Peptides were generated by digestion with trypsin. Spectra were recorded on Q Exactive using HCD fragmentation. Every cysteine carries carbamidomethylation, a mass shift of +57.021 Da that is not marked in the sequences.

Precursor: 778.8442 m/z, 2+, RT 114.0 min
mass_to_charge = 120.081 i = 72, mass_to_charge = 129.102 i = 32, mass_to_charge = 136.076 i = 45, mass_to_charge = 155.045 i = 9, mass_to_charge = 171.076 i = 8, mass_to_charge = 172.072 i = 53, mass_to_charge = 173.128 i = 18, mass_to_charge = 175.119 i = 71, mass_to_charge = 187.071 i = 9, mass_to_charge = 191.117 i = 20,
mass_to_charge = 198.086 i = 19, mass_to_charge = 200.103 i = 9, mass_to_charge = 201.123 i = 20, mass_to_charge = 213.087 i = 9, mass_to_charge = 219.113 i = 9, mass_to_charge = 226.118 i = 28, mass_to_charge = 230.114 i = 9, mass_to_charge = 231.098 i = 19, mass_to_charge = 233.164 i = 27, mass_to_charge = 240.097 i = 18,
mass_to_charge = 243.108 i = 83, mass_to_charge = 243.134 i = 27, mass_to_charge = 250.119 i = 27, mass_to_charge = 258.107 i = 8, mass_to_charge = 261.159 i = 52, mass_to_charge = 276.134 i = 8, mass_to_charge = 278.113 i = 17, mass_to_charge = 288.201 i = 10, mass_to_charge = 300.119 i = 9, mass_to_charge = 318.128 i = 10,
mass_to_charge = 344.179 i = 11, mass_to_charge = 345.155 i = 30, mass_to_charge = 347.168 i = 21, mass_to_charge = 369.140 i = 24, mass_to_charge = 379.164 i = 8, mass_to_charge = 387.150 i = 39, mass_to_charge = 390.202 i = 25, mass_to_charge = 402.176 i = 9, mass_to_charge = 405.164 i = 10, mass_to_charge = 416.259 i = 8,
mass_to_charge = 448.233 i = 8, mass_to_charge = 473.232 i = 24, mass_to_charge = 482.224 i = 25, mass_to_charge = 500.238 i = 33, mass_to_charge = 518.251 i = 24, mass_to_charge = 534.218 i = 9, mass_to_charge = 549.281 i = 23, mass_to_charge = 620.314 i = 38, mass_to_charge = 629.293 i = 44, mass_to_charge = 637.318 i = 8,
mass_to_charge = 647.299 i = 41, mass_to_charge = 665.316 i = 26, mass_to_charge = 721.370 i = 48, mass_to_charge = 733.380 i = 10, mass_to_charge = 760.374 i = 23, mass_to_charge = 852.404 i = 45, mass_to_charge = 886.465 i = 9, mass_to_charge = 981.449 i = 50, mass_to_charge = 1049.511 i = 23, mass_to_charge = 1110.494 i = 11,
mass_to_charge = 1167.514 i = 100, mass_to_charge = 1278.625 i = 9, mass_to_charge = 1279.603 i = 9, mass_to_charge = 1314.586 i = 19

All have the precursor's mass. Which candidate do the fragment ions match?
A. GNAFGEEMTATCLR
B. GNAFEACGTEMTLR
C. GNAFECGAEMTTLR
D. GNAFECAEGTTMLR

Choice A (GNAFGEEMTATCLR).

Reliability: 99%
Interpreted peaks: 175.119 = y1 | 288.201 = y2 | 448.233 = y3 | 549.281 = y4 | 620.314 = y5 | 721.370 = y6 | 852.404 = y7 | 981.449 = y8 | 1110.494 = y9 | 1167.514 = y10 | 1314.586 = y11 | 172.072 = b2 | 243.108 = b3 | 482.224 = y8-H2O^2+ | 155.045 = b2-NH3 | 187.071 = int GE | 191.117 = int AF-CO | 219.113 = int AF | 276.134 = int AFG | 120.081 = immonium F